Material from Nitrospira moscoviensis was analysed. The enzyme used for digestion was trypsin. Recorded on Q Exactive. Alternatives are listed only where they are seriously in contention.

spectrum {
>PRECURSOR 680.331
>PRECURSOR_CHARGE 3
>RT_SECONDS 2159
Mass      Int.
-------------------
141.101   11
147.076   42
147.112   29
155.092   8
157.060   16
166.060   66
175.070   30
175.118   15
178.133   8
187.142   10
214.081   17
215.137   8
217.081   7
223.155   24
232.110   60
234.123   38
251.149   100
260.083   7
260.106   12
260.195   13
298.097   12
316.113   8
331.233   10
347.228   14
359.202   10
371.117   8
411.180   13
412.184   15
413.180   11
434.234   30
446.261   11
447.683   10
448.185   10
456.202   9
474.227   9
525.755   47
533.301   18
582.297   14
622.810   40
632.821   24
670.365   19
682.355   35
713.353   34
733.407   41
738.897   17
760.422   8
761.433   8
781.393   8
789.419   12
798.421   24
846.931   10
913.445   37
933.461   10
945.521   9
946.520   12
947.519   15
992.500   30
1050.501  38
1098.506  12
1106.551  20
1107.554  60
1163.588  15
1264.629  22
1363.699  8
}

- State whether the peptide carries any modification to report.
  No, nothing to report.

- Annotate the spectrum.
  y1 (175.118), y4 (434.234), y5 (533.301), y6 (670.365), y7 (798.421), y8 (913.445), y9 (1050.501), y9^2 (525.755), y10 (1163.588), y10^2 (582.297), y11 (1264.629), y11^2 (632.821), y12 (1363.699), y12^2 (682.355), y13^2 (738.897), y14^2 (789.419), y15^2 (846.931), b2 (175.070), y3-18 (359.202), y7-17 (781.393), b2-18 (157.060), b3-18 (214.081), a2 (147.076)

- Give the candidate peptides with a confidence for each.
  SSGDDTLVTLHDQHVGTTR - 0.99

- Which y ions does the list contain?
  y1, y4, y5, y6, y7, y8, y9, y10, y11, y12, y13, y14 and y15.